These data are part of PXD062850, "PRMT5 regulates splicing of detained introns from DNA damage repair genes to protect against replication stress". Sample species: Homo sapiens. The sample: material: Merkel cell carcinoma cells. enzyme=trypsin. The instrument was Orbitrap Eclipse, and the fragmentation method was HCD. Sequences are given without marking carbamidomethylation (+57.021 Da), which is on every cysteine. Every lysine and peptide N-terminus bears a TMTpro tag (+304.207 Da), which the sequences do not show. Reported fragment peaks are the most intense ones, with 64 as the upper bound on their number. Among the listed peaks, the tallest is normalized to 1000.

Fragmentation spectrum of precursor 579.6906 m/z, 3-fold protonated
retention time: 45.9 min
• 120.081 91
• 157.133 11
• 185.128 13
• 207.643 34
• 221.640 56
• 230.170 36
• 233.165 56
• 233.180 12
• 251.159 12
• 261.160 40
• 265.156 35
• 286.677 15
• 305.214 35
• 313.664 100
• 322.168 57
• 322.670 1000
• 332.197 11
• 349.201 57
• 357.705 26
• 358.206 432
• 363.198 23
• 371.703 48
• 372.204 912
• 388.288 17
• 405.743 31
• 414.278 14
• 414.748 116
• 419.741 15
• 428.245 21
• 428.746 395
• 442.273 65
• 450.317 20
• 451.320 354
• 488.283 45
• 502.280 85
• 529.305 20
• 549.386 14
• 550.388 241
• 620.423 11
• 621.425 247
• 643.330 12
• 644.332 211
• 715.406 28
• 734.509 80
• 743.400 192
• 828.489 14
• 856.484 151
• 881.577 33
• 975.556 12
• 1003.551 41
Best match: HSDVLFLAVK
Reliability: almost certain
Molecular formula: C69[13C]14H135N15[15N]4O20; Theoretical neutral mass: 1736.0482 Da; Share of listed intensity explained: 82%; Cleavages seen: 9 of 9; Measured neutral mass: 1736.050 Da
Fragment ions: imm. F (120.08), int. LA-CO (157.13), int. LA (185.13), b1^2 (221.64), int. LF-CO (233.17), int. LF (261.16), b2^2 (265.16), intact tag (305.21), b3-H2O^2 (313.66), b3^2 (322.67), int. FLA (332.20), b4-H2O^2 (363.20), b4^2 (372.20), a1 (414.28), b5-H2O^2 (419.74), b5^2 (428.75), b1 (442.27), y1 (451.32), b6^2 (502.28), b2 (529.31), y2 (550.39), y3 (621.43), b3 (644.33), a4 (715.41), y4 (734.51), b4 (743.40), a5 (828.49), b5 (856.48), y5 (881.58), a6 (975.56), b6 (1003.55)